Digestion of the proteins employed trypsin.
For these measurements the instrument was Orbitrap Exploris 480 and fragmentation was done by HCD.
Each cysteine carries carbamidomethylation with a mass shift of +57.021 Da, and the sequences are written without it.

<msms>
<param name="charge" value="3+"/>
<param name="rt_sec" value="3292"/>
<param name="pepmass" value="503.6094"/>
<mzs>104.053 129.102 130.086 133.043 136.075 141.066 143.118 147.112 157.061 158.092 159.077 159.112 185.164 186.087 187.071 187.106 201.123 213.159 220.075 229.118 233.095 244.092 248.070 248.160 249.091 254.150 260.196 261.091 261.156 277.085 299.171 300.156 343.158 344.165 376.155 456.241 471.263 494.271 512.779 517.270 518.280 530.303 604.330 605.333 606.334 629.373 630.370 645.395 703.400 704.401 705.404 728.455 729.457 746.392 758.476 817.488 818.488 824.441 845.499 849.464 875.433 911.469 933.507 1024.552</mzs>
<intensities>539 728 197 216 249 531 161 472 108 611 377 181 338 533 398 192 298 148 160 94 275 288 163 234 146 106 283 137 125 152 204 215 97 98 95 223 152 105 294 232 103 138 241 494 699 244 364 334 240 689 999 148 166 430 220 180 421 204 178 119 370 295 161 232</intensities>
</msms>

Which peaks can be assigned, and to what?
129.102 y1-H2O; 130.086 y1-NH3; 147.112 y1; 158.092 a2; 186.087 b2; 261.156 y2; 299.171 b3; 456.241 y9^2+; 512.779 y10^2+; 517.270 y5; 824.441 y8; 911.469 y9; 1024.552 y10

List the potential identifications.
NAISVLSGHIGQANK [0.99]

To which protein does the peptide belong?
Cobalt-precorrin-4 C(11)-methyltransferase (cbiF, A0A6N2U9V2, Bacteroides intestinalis), residues 92 to 106 (other genes whose proteins hold it: 1).